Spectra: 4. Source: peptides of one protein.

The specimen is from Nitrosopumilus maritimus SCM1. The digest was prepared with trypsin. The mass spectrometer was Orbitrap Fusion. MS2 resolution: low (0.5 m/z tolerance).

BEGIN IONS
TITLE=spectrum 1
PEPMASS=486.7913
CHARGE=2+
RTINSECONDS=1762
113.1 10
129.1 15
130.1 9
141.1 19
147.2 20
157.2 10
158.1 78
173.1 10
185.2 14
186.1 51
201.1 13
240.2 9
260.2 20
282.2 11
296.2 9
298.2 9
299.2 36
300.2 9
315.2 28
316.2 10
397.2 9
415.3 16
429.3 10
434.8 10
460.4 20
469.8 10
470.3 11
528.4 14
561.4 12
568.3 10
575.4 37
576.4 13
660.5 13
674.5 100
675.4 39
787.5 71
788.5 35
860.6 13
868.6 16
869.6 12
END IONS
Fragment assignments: y1 at 147.2 | y2 at 260.2 | y4 at 460.4 | y5 at 575.4 | y6 at 674.5 | y7 at 787.5 | b2 at 186.1 | b3 at 299.2 | y1-H2O at 129.1 | b3-NH3 at 282.2 | a2 at 158.1 | y5 13C at 576.4 | y6 13C at 675.4 | y7 13C at 788.5
Putative IDs:
1. NALVDSLIK (prob. 0.99)

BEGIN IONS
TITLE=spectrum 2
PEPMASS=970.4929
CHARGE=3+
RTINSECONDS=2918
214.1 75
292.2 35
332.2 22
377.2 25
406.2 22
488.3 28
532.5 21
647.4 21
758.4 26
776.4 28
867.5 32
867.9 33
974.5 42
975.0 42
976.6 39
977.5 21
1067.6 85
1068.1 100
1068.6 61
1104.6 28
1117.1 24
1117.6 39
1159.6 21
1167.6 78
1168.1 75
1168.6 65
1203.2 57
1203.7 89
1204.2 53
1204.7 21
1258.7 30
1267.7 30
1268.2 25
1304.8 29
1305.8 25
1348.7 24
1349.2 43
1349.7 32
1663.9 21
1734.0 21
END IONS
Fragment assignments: y3 at 332.2 | y5 at 532.5 | y6 at 647.4 | y9 at 976.6 | y10 at 1104.6 | y12 at 1304.8 | y16 at 1734.0 | y16^2 at 867.5 | y18^2 at 974.5 | y20^2 at 1117.1 | y21^2 at 1167.6 | y22^2 at 1203.2 | b2 at 214.1 | b3 at 377.2 | b4-NH3 at 488.3 | b10-NH3 at 1159.6 | b7-H2O or y7-H2O at 758.4 | y7 or b7 at 776.4 | y19^2 or b19^2 at 1067.6 | y24^2 or a12 at 1348.7 | y9 13C at 977.5 | y12 13C at 1305.8
Putative IDs:
1. VNYQATVWTLAENDSLQSIEDTVGKK (prob. 0.99)

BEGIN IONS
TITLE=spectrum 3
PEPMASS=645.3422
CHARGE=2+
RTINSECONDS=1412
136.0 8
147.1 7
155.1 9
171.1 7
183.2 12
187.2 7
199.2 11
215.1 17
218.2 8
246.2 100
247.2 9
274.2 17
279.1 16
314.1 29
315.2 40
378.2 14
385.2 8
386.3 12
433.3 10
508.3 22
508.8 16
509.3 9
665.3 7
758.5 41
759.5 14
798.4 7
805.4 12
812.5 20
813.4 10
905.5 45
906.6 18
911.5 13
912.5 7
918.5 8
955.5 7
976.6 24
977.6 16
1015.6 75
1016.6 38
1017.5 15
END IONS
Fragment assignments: y1 at 147.1 | y2 at 218.2 | y3 at 315.2 | y4 at 386.3 | y8 at 758.5 | y9 at 905.5 | y10 at 976.6 | b2 at 215.1 | b3 at 314.1 | b4 at 385.2 | a2 at 187.2 | y8 13C at 759.5 | y9 13C at 906.6 | y10 13C at 977.6
Putative IDs:
1. VDVAFGSDIAPAK (prob. 0.99)

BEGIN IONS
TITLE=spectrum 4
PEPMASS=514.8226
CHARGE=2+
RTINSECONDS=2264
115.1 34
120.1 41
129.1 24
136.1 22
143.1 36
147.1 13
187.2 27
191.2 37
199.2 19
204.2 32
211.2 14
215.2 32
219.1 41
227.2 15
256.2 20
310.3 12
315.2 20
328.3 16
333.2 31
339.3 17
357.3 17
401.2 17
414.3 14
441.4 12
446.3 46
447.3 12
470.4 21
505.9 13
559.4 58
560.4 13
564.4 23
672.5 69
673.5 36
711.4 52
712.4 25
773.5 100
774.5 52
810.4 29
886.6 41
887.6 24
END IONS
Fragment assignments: y1 at 147.1 | y2 at 204.2 | y3 at 333.2 | y4 at 446.3 | y5 at 559.4 | y6 at 672.5 | y7 at 773.5 | y8 at 886.6 | b2 at 143.1 | b3 at 256.2 | b4 at 357.3 | b5 at 470.4 | y1-H2O at 129.1 | y2-NH3 at 187.2 | y3-H2O at 315.2 | b4-H2O at 339.3 | a2 at 115.1 | precursor-H2O^2 at 505.9 | y4 13C at 447.3 | y5 13C at 560.4 | y6 13C at 673.5 | y7 13C at 774.5 | y8 13C at 887.6
Putative IDs:
1. AALTLLLEGK (prob. 0.99)

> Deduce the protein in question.
Phosphonate ABC transporter, periplasmic phosphonate-binding protein (Nmar_0875, A9A1D6).

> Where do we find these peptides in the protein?
VNYQATVWTLAENDSLQSIEDTVGKK (164-189), AALTLLLEGK (243-252), VDVAFGSDIAPAK (253-265), NALVDSLIK (301-309).

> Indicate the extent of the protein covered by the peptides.
16% coverage, from 58 of 362 residues.